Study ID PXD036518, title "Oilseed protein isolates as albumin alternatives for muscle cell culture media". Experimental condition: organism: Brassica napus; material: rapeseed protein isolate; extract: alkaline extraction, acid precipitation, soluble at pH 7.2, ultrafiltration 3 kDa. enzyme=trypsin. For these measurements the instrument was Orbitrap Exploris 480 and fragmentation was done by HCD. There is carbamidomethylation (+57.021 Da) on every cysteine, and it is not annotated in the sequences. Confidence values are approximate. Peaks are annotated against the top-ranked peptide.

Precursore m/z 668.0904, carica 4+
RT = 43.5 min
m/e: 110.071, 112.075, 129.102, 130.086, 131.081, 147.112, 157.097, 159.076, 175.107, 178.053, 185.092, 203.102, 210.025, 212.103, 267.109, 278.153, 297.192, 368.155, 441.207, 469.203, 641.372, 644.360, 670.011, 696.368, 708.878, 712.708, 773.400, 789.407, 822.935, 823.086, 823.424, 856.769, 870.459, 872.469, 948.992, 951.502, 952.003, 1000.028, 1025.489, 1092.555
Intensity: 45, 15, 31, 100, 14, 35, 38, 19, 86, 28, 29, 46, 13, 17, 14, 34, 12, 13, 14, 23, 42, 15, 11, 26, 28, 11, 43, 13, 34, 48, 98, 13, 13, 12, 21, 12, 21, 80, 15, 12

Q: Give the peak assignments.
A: 110.07 [H immonium], 129.10 [y1-H2O], 130.09 [y1-NH3], 131.08 [internal-SA-CO], 147.11 [y1], 159.08 [internal-SA], 175.11 [a2], 185.09 [b2-H2O], 203.10 [b2], 267.11 [internal-EH], 278.15 [y2], 368.16 [internal-TEH], 469.20 [internal-TTEH], 644.36 [y12++], 708.88 [y13++], 712.71 [y20+++], 773.40 [y14++], 789.41 [y22+++], 822.94 [y15++], 823.09 [y23+++], 823.42 [y23+++ M+1], 856.77 [y24+++], 872.47 [y16++], 951.50 [y18++], 952.00 [y18++ M+1], 1000.03 [y19++], 1025.49 [b10]

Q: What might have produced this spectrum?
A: TTTTEHPSAVVEETERPGIIGSVMK (near certain, 99%)

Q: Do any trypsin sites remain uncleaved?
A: No missed sites.

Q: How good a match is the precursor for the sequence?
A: From the calculated m/z, 668.0917, an error of -2.0 ppm follows.